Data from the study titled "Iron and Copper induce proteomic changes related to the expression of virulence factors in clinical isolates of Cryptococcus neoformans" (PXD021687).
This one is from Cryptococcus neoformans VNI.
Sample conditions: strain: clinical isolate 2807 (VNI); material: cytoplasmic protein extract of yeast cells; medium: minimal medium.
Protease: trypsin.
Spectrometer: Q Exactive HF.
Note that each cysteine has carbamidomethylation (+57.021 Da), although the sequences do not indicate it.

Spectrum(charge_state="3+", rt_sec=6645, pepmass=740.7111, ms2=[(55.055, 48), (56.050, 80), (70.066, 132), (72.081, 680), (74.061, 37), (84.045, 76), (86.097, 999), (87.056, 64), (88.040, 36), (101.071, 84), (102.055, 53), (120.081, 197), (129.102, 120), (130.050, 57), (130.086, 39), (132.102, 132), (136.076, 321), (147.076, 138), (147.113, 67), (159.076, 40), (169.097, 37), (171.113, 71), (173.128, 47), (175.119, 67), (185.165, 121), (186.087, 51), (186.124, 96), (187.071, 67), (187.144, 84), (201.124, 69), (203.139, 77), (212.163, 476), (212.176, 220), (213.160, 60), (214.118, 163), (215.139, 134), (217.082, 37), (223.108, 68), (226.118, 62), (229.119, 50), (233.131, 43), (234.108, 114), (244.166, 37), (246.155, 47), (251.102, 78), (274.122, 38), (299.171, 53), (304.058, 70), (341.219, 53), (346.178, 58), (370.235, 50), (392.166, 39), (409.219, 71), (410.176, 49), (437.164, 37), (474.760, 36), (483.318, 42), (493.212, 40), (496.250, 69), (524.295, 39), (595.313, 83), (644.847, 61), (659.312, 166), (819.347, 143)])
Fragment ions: 175.119 (y1 +R), 246.155 (y2 +A), 409.219 (y3 +Y), 496.250 (y4 +S), 659.312 (y5 +Y), 819.347 (y6 +C), 410.176 (y6(2+)), 251.102 (b2 +YS), 437.164 (b4 +AD), 595.313 (b11(2+)), 644.847 (b12(2+) +V), 223.108 (a2), 159.076 (int SA), 171.113 (int GL), 185.165 (int LV-CO), 186.087 (int QG), 186.124 (int VN-CO), 187.071 (int AD), 213.160 (int LV), 214.118 (int VN), 274.122 (int LC), 299.171 (int LQG), 72.081 (Imm-V), 84.045 (Imm-Q-NH3), 86.097 (Imm-L/I), 87.056 (Imm-N), 88.040 (Imm-D), 101.071 (Imm-Q), 136.076 (Imm-Y)
Top candidate: YSADKLQGLVNVLCYSYAR - firm, 99%
Mods: only the fixed ones; Calculated mass: 2219.1045 Da; Bond coverage: 10 of 18; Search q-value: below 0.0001; Source protein: Argonaute (CNAG_04609, J9VW13); Protein positions: 838-856; Species: Cryptococcus neoformans; Observed mass: 2219.111 Da